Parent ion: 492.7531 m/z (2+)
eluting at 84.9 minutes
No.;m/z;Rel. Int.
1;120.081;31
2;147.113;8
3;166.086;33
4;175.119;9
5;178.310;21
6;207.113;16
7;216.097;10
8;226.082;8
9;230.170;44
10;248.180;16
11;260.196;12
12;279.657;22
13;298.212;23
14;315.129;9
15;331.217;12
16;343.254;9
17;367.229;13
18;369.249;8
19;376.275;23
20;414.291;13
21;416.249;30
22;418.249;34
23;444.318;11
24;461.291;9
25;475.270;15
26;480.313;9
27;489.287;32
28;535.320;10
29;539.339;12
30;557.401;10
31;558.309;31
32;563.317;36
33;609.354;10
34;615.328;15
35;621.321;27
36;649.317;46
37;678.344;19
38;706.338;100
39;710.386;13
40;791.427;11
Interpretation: (+229.16)-TSAC(+57.02)GLF (confidence 0.99)
Modified residues: a TMT 6/10/11-plex tag on the N-terminus and carbamidomethylation on C4; Elemental formula: C40[13C]4H70N9[15N]O13S; Calculated mass: 983.4949 Da; Cleavages seen: 6 of 6; Order taken from the database: none
Assigned peaks:
120.081: immonium F
166.086: y1
230.170: tag ion
331.217: b1
418.249: b2
461.291: a3
489.287: b3
621.321: a4
649.317: b4
678.344: a5
706.338: b5

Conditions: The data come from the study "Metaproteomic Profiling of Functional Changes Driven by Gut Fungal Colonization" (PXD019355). The sample was obtained from Mus musculus. Sample conditions: material: jejunal tissue. The digest was prepared with trypsin. Instrument: Orbitrap Fusion Lumos (fragmentation by HCD).